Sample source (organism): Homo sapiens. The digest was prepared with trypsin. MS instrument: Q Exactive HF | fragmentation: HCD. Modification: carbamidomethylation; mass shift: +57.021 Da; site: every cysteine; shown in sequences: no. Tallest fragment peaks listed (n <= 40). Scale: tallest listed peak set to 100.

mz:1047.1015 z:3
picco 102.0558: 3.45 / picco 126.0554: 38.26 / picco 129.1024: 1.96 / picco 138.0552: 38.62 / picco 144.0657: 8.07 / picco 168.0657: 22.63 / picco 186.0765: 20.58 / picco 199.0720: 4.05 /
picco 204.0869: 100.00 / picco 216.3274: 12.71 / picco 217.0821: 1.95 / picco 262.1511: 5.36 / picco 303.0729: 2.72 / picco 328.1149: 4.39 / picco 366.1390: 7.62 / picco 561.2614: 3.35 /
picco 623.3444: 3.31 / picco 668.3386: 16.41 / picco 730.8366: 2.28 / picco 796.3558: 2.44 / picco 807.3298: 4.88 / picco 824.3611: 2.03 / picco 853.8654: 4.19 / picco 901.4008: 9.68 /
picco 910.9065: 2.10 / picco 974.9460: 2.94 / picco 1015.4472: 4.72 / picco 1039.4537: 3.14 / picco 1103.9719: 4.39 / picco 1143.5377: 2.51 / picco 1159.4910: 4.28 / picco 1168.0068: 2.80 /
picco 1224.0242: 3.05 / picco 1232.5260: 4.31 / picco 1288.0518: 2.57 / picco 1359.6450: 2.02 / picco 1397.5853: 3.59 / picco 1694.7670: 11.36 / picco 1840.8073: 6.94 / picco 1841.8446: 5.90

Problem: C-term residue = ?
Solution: R = arginine.

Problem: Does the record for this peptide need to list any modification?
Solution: No.

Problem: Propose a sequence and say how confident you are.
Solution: ESESDQEQEEEIDMTSEKNPQDEQER - almost certain, 99%

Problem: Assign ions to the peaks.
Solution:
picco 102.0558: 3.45 a1 / picco 126.0554: 38.26 ? / picco 129.1024: 1.96 ? / picco 138.0552: 38.62 ? / picco 144.0657: 8.07 ? / picco 168.0657: 22.63 ? / picco 186.0765: 20.58 ? / picco 199.0720: 4.05 b2-H2O /
picco 204.0869: 100.00 ? / picco 216.3274: 12.71 ? / picco 217.0821: 1.95 b2 / picco 262.1511: 5.36 ? / picco 303.0729: 2.72 ? / picco 328.1149: 4.39 b3-H2O / picco 366.1390: 7.62 ? / picco 561.2614: 3.35 y4 /
picco 623.3444: 3.31 ? / picco 668.3386: 16.41 ? / picco 730.8366: 2.28 y12^2 / picco 796.3558: 2.44 y13^2 / picco 807.3298: 4.88 ? / picco 824.3611: 2.03 ? / picco 853.8654: 4.19 y14^2 / picco 901.4008: 9.68 y7 /
picco 910.9065: 2.10 ? / picco 974.9460: 2.94 ? / picco 1015.4472: 4.72 y8 / picco 1039.4537: 3.14 y17^2 / picco 1103.9719: 4.39 y18^2 / picco 1143.5377: 2.51 y9 / picco 1159.4910: 4.28 y19-NH3^2 / picco 1168.0068: 2.80 y19^2 /
picco 1224.0242: 3.05 y20-NH3^2 / picco 1232.5260: 4.31 y20^2 / picco 1288.0518: 2.57 y21-NH3^2 / picco 1359.6450: 2.02 ? / picco 1397.5853: 3.59 y23^2 / picco 1694.7670: 11.36 ? / picco 1840.8073: 6.94 ? / picco 1841.8446: 5.90 ?

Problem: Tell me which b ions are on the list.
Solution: b2.